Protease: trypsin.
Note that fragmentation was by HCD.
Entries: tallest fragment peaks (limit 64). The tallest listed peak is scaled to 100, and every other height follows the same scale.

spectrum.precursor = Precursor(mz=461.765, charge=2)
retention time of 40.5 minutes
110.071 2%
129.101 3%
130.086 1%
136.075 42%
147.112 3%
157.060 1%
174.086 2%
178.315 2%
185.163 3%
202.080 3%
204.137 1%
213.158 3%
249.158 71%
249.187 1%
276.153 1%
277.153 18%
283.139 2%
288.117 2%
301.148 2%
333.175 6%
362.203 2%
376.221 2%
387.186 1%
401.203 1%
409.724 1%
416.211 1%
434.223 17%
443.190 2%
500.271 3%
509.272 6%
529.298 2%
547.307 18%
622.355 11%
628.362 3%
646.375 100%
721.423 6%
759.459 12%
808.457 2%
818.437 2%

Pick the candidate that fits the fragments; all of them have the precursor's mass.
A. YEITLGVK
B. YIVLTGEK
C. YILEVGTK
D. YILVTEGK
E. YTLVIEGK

The answer is YIVLTGEK, option B.

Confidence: 99%
Labelled peaks: y6 at 646.38; a2 at 249.16; immonium Y at 136.08; y5 at 547.31; b2 at 277.15; y4 at 434.22; y7 at 759.46; y3 at 333.18; y1 at 147.11; int(IV-CO) at 185.16; int(IV) at 213.16; y6-H2O at 628.36; y1-H2O at 129.10; b3 at 376.22; int(TGE) at 288.12; y5-H2O at 529.30; y2 at 276.15; y1-NH3 at 130.09; int(LTGE) at 401.20; y4-H2O at 416.21
Another precursor seems to contribute: NSVLFGGTK [z=2] - b2 at 202.08; b3 at 301.15; y4 at 362.20; y5 at 509.27; y6 at 622.36; y7 at 721.42; y8 at 808.46